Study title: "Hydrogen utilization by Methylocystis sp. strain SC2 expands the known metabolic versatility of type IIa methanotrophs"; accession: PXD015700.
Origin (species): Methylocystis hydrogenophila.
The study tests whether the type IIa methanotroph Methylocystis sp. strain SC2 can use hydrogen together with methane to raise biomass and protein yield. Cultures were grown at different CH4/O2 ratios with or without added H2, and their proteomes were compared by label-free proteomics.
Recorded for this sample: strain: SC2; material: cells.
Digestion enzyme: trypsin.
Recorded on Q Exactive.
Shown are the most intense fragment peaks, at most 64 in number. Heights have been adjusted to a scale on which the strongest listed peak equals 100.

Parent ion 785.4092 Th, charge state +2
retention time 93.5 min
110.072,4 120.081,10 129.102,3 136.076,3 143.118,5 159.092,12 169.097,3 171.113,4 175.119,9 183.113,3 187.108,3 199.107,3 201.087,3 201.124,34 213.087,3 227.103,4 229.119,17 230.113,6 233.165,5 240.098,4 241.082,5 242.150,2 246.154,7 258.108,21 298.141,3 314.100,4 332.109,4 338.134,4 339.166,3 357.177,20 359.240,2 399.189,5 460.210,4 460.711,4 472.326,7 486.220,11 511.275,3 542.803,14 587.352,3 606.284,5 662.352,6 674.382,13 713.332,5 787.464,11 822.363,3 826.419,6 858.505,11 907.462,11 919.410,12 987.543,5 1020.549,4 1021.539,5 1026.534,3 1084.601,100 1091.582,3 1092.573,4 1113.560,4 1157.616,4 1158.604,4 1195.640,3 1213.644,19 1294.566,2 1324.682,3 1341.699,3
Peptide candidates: {"DLQEPEALSDLLAR": "99%"}
Modifications: none | Calculated mass: 1568.8046 Da | Precursor error: -0.5 ppm | Protein: Dihydroorotate dehydrogenase (quinone) (pyrD, A0ABX6EK96) | Position in protein: 179-192 | Residues whose order the peaks leave open: D1-L2
Peak assignments:
1084.60 → y10+
201.12 → a2+
258.11 → int QE
357.18 → b3+
1213.64 → y11+
229.12 → b2+
542.80 → y10++
674.38 → y6+
858.51 → y8+
486.22 → b4+
787.46 → y7+
175.12 → y1+
472.33 → y4+
246.15 → y2+
230.11 → int QE-CO
662.35 → y12-H2O++
987.54 → y9+
240.10 → int QE-H2O
227.10 → int EP
298.14 → int PEA
1195.64 → y11-H2O+
339.17 → b3-H2O+
1341.70 → y12+
587.35 → y5+
199.11 → int EP-CO
201.09 → int EA
359.24 → y3+
242.15 → int LQ